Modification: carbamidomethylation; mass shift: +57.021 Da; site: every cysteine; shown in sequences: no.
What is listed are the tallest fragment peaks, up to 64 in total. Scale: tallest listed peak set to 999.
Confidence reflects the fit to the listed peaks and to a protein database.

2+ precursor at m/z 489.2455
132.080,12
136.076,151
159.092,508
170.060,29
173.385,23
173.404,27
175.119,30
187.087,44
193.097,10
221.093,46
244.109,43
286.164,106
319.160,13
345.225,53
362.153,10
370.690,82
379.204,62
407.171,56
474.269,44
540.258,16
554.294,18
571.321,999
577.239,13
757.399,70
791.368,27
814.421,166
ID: YGWPEAVR
Posterior probability: 99%
Modifications: none | Theoretical neutral mass: 976.4767 Da | Precursor mass error: -0.2 ppm | Intensity explained: 92% | Cleavages seen: 6 of 7 | Organism: Ferrimicrobium acidiphilum | Neutral mass: 976.476 Da
Assigned peaks: immonium Y (136.076) | immonium W (159.092) | y1 (175.119) | a2 (193.097) | b2 (221.093) | internal-GW (244.109) | y5^2 (286.164) | y3 (345.225) | y6-17^2 (370.690) | y6^2 (379.204) | b3 (407.171) | y4 (474.269) | y5-17 (554.294) | y5 (571.321) | y6 (757.399) | y7 (814.421)

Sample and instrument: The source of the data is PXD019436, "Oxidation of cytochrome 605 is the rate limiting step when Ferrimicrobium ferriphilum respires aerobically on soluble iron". The sample originates from Ferrimicrobium acidiphilum DSM 19497. Conditions of this sample: run type: fraction series; strain: DSM 19497; material: cells; fraction: basic reverse phase fraction 08. Protease for the digest: trypsin. These are HCD spectra acquired on Orbitrap Fusion.